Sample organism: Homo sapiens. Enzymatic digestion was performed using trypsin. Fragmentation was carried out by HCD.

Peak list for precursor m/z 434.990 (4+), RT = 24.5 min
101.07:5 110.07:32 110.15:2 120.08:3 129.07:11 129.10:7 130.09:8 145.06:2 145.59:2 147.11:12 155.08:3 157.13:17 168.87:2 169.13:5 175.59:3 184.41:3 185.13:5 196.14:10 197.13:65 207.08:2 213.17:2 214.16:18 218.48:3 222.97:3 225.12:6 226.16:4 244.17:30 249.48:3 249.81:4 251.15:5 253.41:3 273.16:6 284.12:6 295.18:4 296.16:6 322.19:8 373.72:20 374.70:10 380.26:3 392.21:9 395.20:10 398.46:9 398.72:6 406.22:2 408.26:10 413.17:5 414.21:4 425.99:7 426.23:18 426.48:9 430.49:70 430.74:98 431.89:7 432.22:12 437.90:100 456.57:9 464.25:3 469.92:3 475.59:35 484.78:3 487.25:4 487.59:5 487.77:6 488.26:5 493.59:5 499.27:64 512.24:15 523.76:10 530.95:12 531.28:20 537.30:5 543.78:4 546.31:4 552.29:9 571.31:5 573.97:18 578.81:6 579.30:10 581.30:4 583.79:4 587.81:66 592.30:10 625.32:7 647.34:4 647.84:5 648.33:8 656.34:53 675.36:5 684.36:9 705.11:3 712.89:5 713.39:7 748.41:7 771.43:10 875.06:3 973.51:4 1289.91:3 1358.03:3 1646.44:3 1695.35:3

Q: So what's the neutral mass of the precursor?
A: 1735.931 Da [(m/z − 1.00728) × 4].

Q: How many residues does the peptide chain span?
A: The peptide has 15 residues.

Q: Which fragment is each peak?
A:
ion	m/z
y(1)	147.11
y(6)^2+	373.72
y(6)^3+	249.48
y(8)^2+	487.77
y(9)^2+	552.29
y(10)^2+	587.81
y(10)^3+	392.21
y(11)^2+	656.34
y(11)^3+	437.90
y(12)^3+	475.59
y(13)^2+	748.41
y(13)^3+	499.27
b(14)^3+	530.95
y(1)-H2O	129.10
y(1)-NH3	130.09
y(9)-NH3^2+	543.78
y(10)-H2O^2+	578.81
y(10)-NH3^2+	579.30
y(11)-H2O^2+	647.34
b(2)-NH3	225.12
b(3)-H2O	295.18
b(3)-NH3	296.16
b(4)-H2O	408.26
b(5)-NH3	546.31
b(5)-H2O^2+	273.16
b(9)-H2O	973.51
b(9)-H2O^2+	487.25
a(1)	101.07
a(2)	214.16
precursor-H2O^4+	430.49
precursor-NH3^4+	430.74
internal IA-CO	157.13
internal IA	185.13
internal LH	251.15
internal ALH	322.19
immonium H	110.07
b(14)^3+ isotope	531.28
y(11)-H2O^2+ isotope	647.84

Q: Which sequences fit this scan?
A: QIALHAELDRRASEK
Confidence: very strong

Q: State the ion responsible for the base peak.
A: What appears at m/z 437.90 is y(11)^3+, namely the last 11 residues (HAELDRRASEK), charge 3+.

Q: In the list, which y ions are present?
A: y1, y6, y8, y9, y10, y11, y12 and y13.

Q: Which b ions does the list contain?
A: b14.